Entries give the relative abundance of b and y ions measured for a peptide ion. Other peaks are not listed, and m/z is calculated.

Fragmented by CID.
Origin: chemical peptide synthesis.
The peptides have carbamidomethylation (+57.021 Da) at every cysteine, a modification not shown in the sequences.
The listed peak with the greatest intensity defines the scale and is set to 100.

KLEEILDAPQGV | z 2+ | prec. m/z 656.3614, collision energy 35
| 912.504 | 100 | [b8]
| 400.219 | 98 | [y4]
| 726.440 | 76 | [b6]
| 613.356 | 66 | [b5]
| 699.367 | 56 | [y7]
| 841.467 | 48 | [b7]
| 586.283 | 42 | [y6]
| 471.256 | 42 | [y5]
| 597.822 | 33 | [b11++]
| 569.311 | 26 | [b10++]
| 1137.615 | 12 | [b10]
| 812.451 | 10 | [y8]
| 500.271 | 8 | [b4]
| 941.494 | 4 | [y9]
| 1009.556 | 3 | [b9]
| 371.229 | 3 | [b3]
| 505.282 | 3 | [b9++]
| 303.166 | 2 | [y3]
| 1070.536 | 2 | [y10]
| 456.755 | 1 | [b8++]
| 242.186 | 1 | [b2]
| 1194.636 | 1 | [b11]
| 1183.620 | 1 | [y11]

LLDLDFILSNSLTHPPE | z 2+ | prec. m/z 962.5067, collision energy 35
| 981.464 | 100 | [y9]
| 1094.548 | 84 | [y10]
| 830.466 | 80 | [b7]
| 943.550 | 71 | [b8]
| 780.389 | 65 | [y7]
| 342.166 | 63 | [y3]
| 342.202 | 63 | [b3]
| 1582.811 | 49 | [y14]
| 1582.848 | 49 | [b14]
| 894.432 | 48 | [y8]
| 717.382 | 40 | [b6]
| 693.357 | 31 | [y6]
| 580.273 | 30 | [y5]
| 1207.632 | 28 | [y11]
| 479.225 | 27 | [y4]
| 1030.582 | 25 | [b9]
| 1144.625 | 22 | [b10]
| 1354.700 | 20 | [y12]
| 1445.789 | 19 | [b13]
| 1231.657 | 17 | [b11]
| 570.313 | 14 | [b5]
| 1344.741 | 13 | [b12]
| 888.980 | 13 | [b16++]
| 849.423 | 12 | [y15++]
| 604.320 | 11 | [y11++]
| 1469.727 | 10 | [y13]
| 840.454 | 10 | [b15++]
| 491.235 | 5 | [y9++]
| 455.286 | 4 | [b4]
| 791.909 | 3 | [y14++]
| 791.927 | 3 | [b14++]
| 735.367 | 2 | [y13++]
| 1679.900 | 2 | [b15]
| 1697.838 | 1 | [y15]

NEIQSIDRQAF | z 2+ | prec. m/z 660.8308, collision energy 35
| 578.291 | 100 | [b10++]
| 542.773 | 22 | [b9++]
| 836.426 | 20 | [y7]
| 357.177 | 18 | [b3]
| 636.310 | 18 | [y5]
| 521.283 | 16 | [y4]
| 964.485 | 15 | [y8]
| 1084.538 | 11 | [b9]
| 1077.569 | 9 | [y9]
| 539.288 | 9 | [y9++]
| 956.480 | 8 | [b8]
| 244.093 | 8 | [b2]
| 749.394 | 6 | [y6]
| 485.235 | 5 | [b4]
| 800.378 | 3 | [b7]
| 237.123 | 3 | [y2]
| 572.267 | 3 | [b5]
| 1155.575 | 3 | [b10]
| 685.352 | 3 | [b6]
| 603.809 | 2 | [y10++]
| 478.743 | 2 | [b8++]
| 365.182 | 2 | [y3]
| 482.746 | 1 | [y8++]
| 375.201 | 1 | [y6++]
| 1206.611 | 1 | [y10]

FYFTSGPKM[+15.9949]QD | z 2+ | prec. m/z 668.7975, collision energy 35
| 602.279 | 100 | [b10++]
| 691.308 | 85 | [y6]
| 1026.456 | 60 | [y9]
| 879.388 | 56 | [y8]
| 778.340 | 55 | [y7]
| 634.286 | 40 | [y5]
| 513.732 | 38 | [y9++]
| 311.139 | 38 | [b2]
| 1075.492 | 34 | [b9]
| 646.287 | 23 | [b5]
| 458.207 | 23 | [b3]
| 928.456 | 19 | [b8]
| 559.255 | 19 | [b4]
| 538.250 | 16 | [b9++]
| 409.139 | 14 | [y3]
| 595.263 | 13 | [y10++]
| 262.103 | 8 | [y2]
| 703.309 | 7 | [b6]
| 537.234 | 7 | [y4]
| 440.197 | 1 | [y8++]
| 1203.550 | 1 | [b10]
| 389.674 | 1 | [y7++]
| 1189.519 | 1 | [y10]
| 800.361 | 1 | [b7]
| 317.647 | 1 | [y5++]
| 346.158 | 1 | [y6++]

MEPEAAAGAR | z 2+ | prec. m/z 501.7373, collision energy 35
| 371.696 | 100 | [y8++]
| 742.384 | 46 | [y8]
| 261.090 | 18 | [b2]
| 516.289 | 3 | [y6]
| 445.252 | 2 | [y5]
| 303.178 | 2 | [y3]
| 700.297 | 2 | [b7]
| 374.215 | 2 | [y4]
| 629.260 | 2 | [b6]
| 487.186 | 1 | [b4]
| 558.223 | 1 | [b5]
| 645.331 | 1 | [y7]
| 828.356 | 1 | [b9]
| 436.217 | 1 | [y9++]
| 871.427 | 1 | [y9]
| 246.156 | 1 | [y2]
| 757.319 | 1 | [b8]
| 175.119 | 1 | [y1]
| 358.143 | 1 | [b3]
| 223.130 | 1 | [y5++]

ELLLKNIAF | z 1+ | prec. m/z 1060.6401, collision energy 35
| 895.561 | 100 | [b8]
| 824.524 | 56 | [b7]
| 711.440 | 14 | [b6]
| 592.345 | 11 | [y5]
| 469.302 | 11 | [b4]
| 356.218 | 8 | [b3]
| 705.429 | 8 | [y6]
| 597.397 | 7 | [b5]
| 464.250 | 5 | [y4]
| 818.513 | 5 | [y7]
| 931.598 | 2 | [y8]

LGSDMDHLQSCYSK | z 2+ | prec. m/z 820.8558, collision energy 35
| 1022.472 | 100 | [y8]
| 644.271 | 96 | [y5]
| 756.298 | 88 | [b7]
| 885.413 | 62 | [y7]
| 772.329 | 59 | [y6]
| 1137.499 | 57 | [y9]
| 764.314 | 56 | [y13++]
| 735.803 | 55 | [y12++]
| 997.441 | 53 | [b9]
| 869.382 | 52 | [b8]
| 692.287 | 40 | [y11++]
| 747.803 | 27 | [b13++]
| 1268.540 | 27 | [y10]
| 1407.567 | 26 | [b12]
| 634.774 | 25 | [y10++]
| 557.239 | 24 | [y4]
| 619.239 | 23 | [b6]
| 1494.599 | 20 | [b13]
| 397.208 | 16 | [y3]
| 504.212 | 15 | [b5]
| 1084.473 | 15 | [b10]
| 569.253 | 15 | [y9++]
| 373.172 | 14 | [b4]
| 1244.503 | 10 | [b11]
| 704.287 | 8 | [b12++]
| 435.195 | 8 | [b8++]
| 499.224 | 5 | [b9++]
| 511.740 | 5 | [y8++]
| 234.145 | 4 | [y2]
| 443.210 | 2 | [y7++]
| 1383.567 | 2 | [y11]
| 258.145 | 2 | [b3]
| 1470.599 | 1 | [y12]
| 1527.620 | 1 | [y13]

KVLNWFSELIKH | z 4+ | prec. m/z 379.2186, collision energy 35
| 363.711 | 100 | [y6++]
| 530.285 | 15 | [y8++]
| 455.298 | 9 | [b4]
| 502.764 | 8 | [b8++]
| 341.255 | 5 | [b3]
| 394.726 | 4 | [b6++]
| 228.152 | 4 | [b4++]
| 228.171 | 4 | [b2]
| 641.377 | 3 | [b5]
| 391.873 | 3 | [y9+++]
| 156.077 | 2 | [y1]
| 429.568 | 2 | [y10+++]
| 397.256 | 1 | [y3]
| 284.172 | 1 | [y2]
| 462.591 | 1 | [y11+++]
| 510.340 | 1 | [y4]
| 320.195 | 1 | [y5++]
| 242.810 | 1 | [y6+++]
| 199.132 | 1 | [y3++]
| 587.306 | 1 | [y9++]
| 171.131 | 1 | [b3++]
| 142.589 | 1 | [y2++]
| 639.382 | 1 | [y5]
| 559.306 | 1 | [b9++]
| 133.090 | 1 | [y3+++]
| 726.414 | 1 | [y6]
| 679.895 | 1 | [b11++]
| 788.445 | 1 | [b6]
| 875.477 | 1 | [b7]
| 873.483 | 1 | [y7]

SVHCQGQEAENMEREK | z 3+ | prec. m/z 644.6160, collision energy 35
| 804.841 | 100 | [y13++]
| 873.370 | 92 | [y14++]
| 612.256 | 57 | [b5]
| 620.754 | 29 | [b11++]
| 806.383 | 27 | [y6]
| 563.733 | 26 | [b10++]
| 632.285 | 25 | [y10++]
| 724.825 | 23 | [y12++]
| 503.735 | 20 | [y8++]
| 893.368 | 20 | [b15++]
| 499.211 | 19 | [b9++]
| 797.336 | 16 | [b7]
| 926.378 | 15 | [b8]
| 660.796 | 14 | [y11++]
| 935.425 | 14 | [y7]
| 306.632 | 13 | [b5++]
| 561.299 | 11 | [y4]
| 692.340 | 11 | [y5]
| 403.695 | 11 | [y6++]
| 324.167 | 10 | [b3]
| 463.693 | 10 | [b8++]
| 432.257 | 10 | [y3]
| 750.796 | 9 | [b13++]
| 468.216 | 8 | [y7++]
| 1126.458 | 8 | [b10]
| 997.416 | 8 | [b9]
| 686.274 | 7 | [b12++]
| 828.846 | 7 | [b14++]
| 484.197 | 7 | [b4]
| 1006.462 | 6 | [y8]
| 276.155 | 5 | [y2]
| 669.277 | 5 | [b6]
| 346.673 | 3 | [y5++]
| 399.172 | 3 | [b7++]
| 1135.505 | 3 | [y9]
| 281.153 | 2 | [y4++]
| 1320.585 | 1 | [y11]
| 335.142 | 1 | [b6++]
| 1240.501 | 1 | [b11]
| 242.602 | 1 | [b4++]
| 216.632 | 1 | [y3++]
| 187.108 | 1 | [b2]
| 1500.584 | 1 | [b13]
| 1448.643 | 1 | [y12]

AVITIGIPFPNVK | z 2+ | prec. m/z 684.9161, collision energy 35
| 701.398 | 100 | [y6]
| 871.504 | 60 | [y8]
| 668.434 | 43 | [b7]
| 457.277 | 16 | [y4]
| 814.482 | 12 | [y7]
| 498.329 | 12 | [b5]
| 555.350 | 10 | [b6]
| 599.863 | 8 | [y11++]
| 912.555 | 7 | [b9]
| 1085.635 | 7 | [y10]
| 385.245 | 6 | [b4]
| 984.588 | 5 | [y9]
| 1222.719 | 5 | [b12]
| 604.345 | 2 | [y5]
| 284.197 | 2 | [b3]
| 543.321 | 2 | [y10++]
| 1123.651 | 1 | [b11]
| 765.487 | 1 | [b8]
| 1198.719 | 1 | [y11]
| 246.181 | 1 | [y2]
| 1009.608 | 1 | [b10]
| 360.224 | 1 | [y3]
| 492.797 | 1 | [y9++]
| 436.255 | 1 | [y8++]
| 407.745 | 1 | [y7++]

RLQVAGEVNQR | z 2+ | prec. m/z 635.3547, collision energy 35
| 754.421 | 100 | [b7]
| 516.289 | 65 | [y4]
| 853.489 | 44 | [b8]
| 967.532 | 39 | [b9]
| 1113.601 | 34 | [y10]
| 773.390 | 27 | [y7]
| 1095.591 | 26 | [b10]
| 872.458 | 21 | [y8]
| 568.357 | 21 | [b5]
| 1000.517 | 19 | [y9]
| 702.353 | 16 | [y6]
| 497.319 | 15 | [b4]
| 398.251 | 11 | [b3]
| 484.270 | 9 | [b9++]
| 548.299 | 7 | [b10++]
| 417.220 | 6 | [y3]
| 303.178 | 6 | [y2]
| 270.192 | 4 | [b2]
| 387.199 | 3 | [y7++]
| 323.169 | 2 | [y5++]
| 645.331 | 2 | [y5]
| 557.304 | 1 | [y10++]
| 377.714 | 1 | [b7++]
| 427.248 | 1 | [b8++]
| 436.733 | 1 | [y8++]
| 313.193 | 1 | [b6++]

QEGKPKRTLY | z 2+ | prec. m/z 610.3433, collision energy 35
| 777.462 | 100 | [y6]
| 481.793 | 53 | [y8++]
| 519.806 | 24 | [b9++]
| 962.578 | 23 | [y8]
| 552.314 | 9 | [y4]
| 258.108 | 6 | [b2]
| 389.235 | 5 | [y6++]
| 546.314 | 4 | [y9++]
| 453.282 | 3 | [y7++]
| 905.557 | 2 | [y7]
| 340.708 | 2 | [y5++]
| 668.373 | 2 | [b6]
| 680.409 | 1 | [y5]
| 315.130 | 1 | [b3]
| 824.474 | 1 | [b7]
| 396.213 | 1 | [y3]
| 412.741 | 1 | [b7++]
| 295.165 | 1 | [y2]
| 182.081 | 1 | [y1]
| 443.225 | 1 | [b4]
| 540.278 | 1 | [b5]
| 463.264 | 1 | [b8++]
| 1038.605 | 1 | [b9]

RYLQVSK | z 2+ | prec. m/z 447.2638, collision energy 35
| 660.383 | 100 | [b5]
| 747.415 | 69 | [b6]
| 561.314 | 45 | [b4]
| 234.145 | 38 | [y2]
| 433.256 | 15 | [b3]
| 147.113 | 14 | [y1]
| 374.211 | 14 | [b6++]
| 333.213 | 12 | [y3]
| 281.161 | 8 | [b4++]
| 737.419 | 6 | [y6]
| 574.356 | 4 | [y5]
| 461.272 | 3 | [y4]
| 330.695 | 3 | [b5++]
| 320.172 | 2 | [b2]
| 369.213 | 1 | [y6++]
| 231.140 | 1 | [y4++]

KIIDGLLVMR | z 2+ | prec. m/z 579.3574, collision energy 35
| 916.528 | 100 | [y8]
| 688.417 | 77 | [y6]
| 1029.613 | 47 | [y9]
| 803.444 | 47 | [y7]
| 470.297 | 37 | [b4]
| 518.312 | 12 | [y4]
| 405.228 | 8 | [y3]
| 316.202 | 8 | [y5++]
| 631.396 | 6 | [y5]
| 242.186 | 6 | [b2]
| 355.270 | 6 | [b3]
| 640.403 | 5 | [b6]
| 753.487 | 5 | [b7]
| 306.159 | 5 | [y2]
| 852.555 | 5 | [b8]
| 983.596 | 5 | [b9]
| 527.319 | 4 | [b5]
| 175.119 | 3 | [y1]
| 515.310 | 2 | [y9++]
| 320.705 | 2 | [b6++]
| 492.302 | 1 | [b9++]
| 402.226 | 1 | [y7++]
| 426.781 | 1 | [b8++]
| 377.247 | 1 | [b7++]
| 264.163 | 1 | [b5++]